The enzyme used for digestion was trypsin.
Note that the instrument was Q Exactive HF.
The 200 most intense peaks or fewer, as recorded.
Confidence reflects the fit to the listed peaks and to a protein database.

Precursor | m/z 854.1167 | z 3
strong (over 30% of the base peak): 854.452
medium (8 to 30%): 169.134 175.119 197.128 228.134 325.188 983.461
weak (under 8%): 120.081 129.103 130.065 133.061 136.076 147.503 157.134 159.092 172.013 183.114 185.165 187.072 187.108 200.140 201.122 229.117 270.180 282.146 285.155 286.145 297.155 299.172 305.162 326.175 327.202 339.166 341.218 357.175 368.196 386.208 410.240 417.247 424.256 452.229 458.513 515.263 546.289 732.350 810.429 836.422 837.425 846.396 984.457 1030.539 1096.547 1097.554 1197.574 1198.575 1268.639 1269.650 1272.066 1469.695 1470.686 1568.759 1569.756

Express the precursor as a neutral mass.
The expression (m/z − 1.00728) × 3 evaluates to 2559.328 Da.

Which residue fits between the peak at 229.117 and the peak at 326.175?
The residue mass of proline (P) is 97.053, which matches the gap of 97.058.

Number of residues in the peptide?
Its length is 24 residues.

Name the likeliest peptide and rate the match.
LDPVQVAGVIVSNATLHNADEIER
Confidence: 99%

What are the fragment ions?
175.119 → y1
417.247 → y3
546.289 → y4
732.350 → y6
846.396 → y7
983.461 → y8
1096.547 → y9
1197.574 → y10
1268.639 → y11
1469.695 → y13
1568.759 → y14
229.117 → b2
326.175 → b3
201.122 → a2
228.134 → int. VAG
270.180 → int. GVI
299.172 → int. QVA
325.188 → int. PVQ
327.202 → int. VQV
341.218 → int. AGVI
424.256 → int. PVQV
984.457 → y8 M+1
1097.554 → y9 M+1
1198.575 → y10 M+1
1269.650 → y11 M+1
1470.686 → y13 M+1
1569.756 → y14 M+1

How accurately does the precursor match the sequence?
-0.4 ppm, based on a calculated m/z of 854.1170.

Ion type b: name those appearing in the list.
b2 and b3.

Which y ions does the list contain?
y1, y3, y4, y6, y7, y8, y9, y10, y11, y13 and y14.

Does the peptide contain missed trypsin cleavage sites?
None present.